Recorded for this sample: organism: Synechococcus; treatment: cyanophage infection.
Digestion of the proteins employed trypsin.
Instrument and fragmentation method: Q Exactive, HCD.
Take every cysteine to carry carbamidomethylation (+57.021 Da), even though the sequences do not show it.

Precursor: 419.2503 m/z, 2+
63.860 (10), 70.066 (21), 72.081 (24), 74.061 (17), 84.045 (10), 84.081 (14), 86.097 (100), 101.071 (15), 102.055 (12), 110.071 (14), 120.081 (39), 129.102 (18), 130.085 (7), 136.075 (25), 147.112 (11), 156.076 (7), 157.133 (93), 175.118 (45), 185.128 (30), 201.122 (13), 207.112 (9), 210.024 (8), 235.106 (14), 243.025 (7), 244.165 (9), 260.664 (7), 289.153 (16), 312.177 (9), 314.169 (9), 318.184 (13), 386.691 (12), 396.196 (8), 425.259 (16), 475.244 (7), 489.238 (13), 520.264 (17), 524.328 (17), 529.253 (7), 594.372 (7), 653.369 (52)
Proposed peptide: AIEVIHR
Confidence in the match: 99%
Formula: C37H64N12O10
Mass error: -0.9 ppm
Share of listed intensity explained: 57%
Bonds covered: 5 of 6
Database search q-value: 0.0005
Measured neutral mass: 836.486 Da
Stretches of unproven order: A1-I2
Fragment matches:
63.860 10 ?
70.066 21 ?
72.081 24 immonium V
74.061 17 ?
84.045 10 immonium E-H2O
84.081 14 ?
86.097 100 immonium L/I
101.071 15 ?
102.055 12 immonium E
110.071 14 immonium H
120.081 39 ?
129.102 18 ?
130.085 7 ?
136.075 25 ?
147.112 11 ?
156.076 7 ?
157.133 93 a2
175.118 45 y1
185.128 30 b2
201.122 13 ?
207.112 9 ?
210.024 8 ?
235.106 14 ?
243.025 7 ?
244.165 9 ?
260.664 7 ?
289.153 16 ?
312.177 9 y2
314.169 9 b3
318.184 13 y5-H2O++
386.691 12 ?
396.196 8 ?
425.259 16 y3
475.244 7 ?
489.238 13 ?
520.264 17 ?
524.328 17 y4
529.253 7 ?
594.372 7 ?
653.369 52 y5